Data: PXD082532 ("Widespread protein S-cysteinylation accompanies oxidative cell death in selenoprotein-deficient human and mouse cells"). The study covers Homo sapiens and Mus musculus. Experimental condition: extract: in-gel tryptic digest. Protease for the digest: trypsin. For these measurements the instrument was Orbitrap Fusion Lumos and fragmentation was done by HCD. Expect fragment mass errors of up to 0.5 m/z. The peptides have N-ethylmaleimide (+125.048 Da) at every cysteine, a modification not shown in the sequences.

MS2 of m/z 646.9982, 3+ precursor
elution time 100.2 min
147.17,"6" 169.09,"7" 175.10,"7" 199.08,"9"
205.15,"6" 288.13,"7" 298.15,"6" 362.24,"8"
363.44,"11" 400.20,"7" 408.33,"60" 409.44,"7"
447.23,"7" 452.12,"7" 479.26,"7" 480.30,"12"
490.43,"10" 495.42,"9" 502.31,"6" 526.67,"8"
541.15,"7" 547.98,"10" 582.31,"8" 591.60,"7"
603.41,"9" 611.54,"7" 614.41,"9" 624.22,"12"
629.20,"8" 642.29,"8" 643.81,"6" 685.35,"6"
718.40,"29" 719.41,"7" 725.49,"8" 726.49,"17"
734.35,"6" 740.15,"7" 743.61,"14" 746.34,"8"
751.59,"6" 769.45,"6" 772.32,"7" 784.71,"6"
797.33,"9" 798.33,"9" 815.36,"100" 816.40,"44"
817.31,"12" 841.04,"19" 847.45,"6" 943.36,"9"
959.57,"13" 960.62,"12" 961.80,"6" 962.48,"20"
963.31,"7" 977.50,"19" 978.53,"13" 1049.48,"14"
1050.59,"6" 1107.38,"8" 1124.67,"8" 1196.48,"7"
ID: KLPVGFTFSFPCQQSK, probability 0.99
Formula: C91H135N21O24S
Calculated mass: 1937.9710 Da
Precursor mass error: +0.9 ppm
Matched intensity: 61%
From protein: Hexokinase-1 (HK1, P19367)
Species: Homo sapiens
Fragment annotation:
y6: 815.36
y6^2+: 408.33
y6 13C: 816.40
y5: 718.40
y7: 962.48
b9: 977.50
b7-NH3: 726.49
y8: 1049.48
b7: 743.61
b9 13C: 978.53
b9-H2O: 959.57
b9-H2O^2+: 480.30
y4: 490.43
y6-NH3: 798.33
b5: 495.42
a6: 614.41
y6-H2O: 797.33
b10: 1124.67
y3: 362.24
b6: 642.29
y9: 1196.48
b11^2+: 611.54
y7 13C: 963.31
y5 13C: 719.41
y1: 147.17
y12^2+: 751.59
y8 13C: 1050.59